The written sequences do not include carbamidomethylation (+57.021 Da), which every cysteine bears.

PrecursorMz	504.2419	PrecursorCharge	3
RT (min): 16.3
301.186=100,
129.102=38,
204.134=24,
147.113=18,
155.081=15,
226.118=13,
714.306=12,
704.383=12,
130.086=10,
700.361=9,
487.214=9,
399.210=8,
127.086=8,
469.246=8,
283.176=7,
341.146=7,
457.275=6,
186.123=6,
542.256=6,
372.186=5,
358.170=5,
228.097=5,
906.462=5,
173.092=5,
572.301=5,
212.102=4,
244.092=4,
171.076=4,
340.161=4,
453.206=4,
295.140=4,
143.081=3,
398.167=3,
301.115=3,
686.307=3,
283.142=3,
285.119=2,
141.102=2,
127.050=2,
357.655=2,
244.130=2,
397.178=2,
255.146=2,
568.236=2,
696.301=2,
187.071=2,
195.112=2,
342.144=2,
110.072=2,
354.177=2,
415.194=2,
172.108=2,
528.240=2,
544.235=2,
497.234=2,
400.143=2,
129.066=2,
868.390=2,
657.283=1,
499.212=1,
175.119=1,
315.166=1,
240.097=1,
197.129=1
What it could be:
1. GDKGEP[Oxidation]GGPGADGVPGK - more likely than not
Labelled peaks:
GP-CO internal	127.086
GA internal	129.066
y_1-H2O	129.102
y_1-NH3	130.086
y_1	147.113
GP internal	155.081
b_4-NH3++	171.076
y_2-H2O	186.123
GE internal	187.071
VP internal	197.129
y_2	204.134
GGP internal	212.102
PGA internal	226.118
P[Oxidation]GG internal	228.097
GAD internal	244.092
DK internal	244.130
b_3-H2O	283.142
y_3-H2O	283.176
GADG internal	301.115
y_3	301.186
KGE internal	315.166
b_4-H2O	340.161
b_4-NH3	341.146
b_8++	357.655
b_4	358.170
b_9-H2O++	397.178
PGADG internal	398.167
y_9++	399.210
P[Oxidation]GGPGA internal	453.206
y_5	457.275
b_5	487.214
PGADGV internal	497.234
y_6	572.301
b_7	657.283
a_8	686.307
b_8-H2O	696.301
y_8	700.361
b_8	714.306

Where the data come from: Sample: Homo sapiens. The study examines how intrinsic aging and photoaging change the proteomic composition of the human dermal extracellular matrix. Skin from six donors in two groups (likely young and aged) was sampled at the hip, the inner arm (sun-protected) and the forearm (sun-exposed). Each sample was split into sequential cellular, soluble ECM and insoluble ECM fractions, which were analysed separately. Sample conditions: material: skin, inner arm (sun-protected). Protein cleavage by trypsin. For these measurements the instrument was LTQ Orbitrap Velos.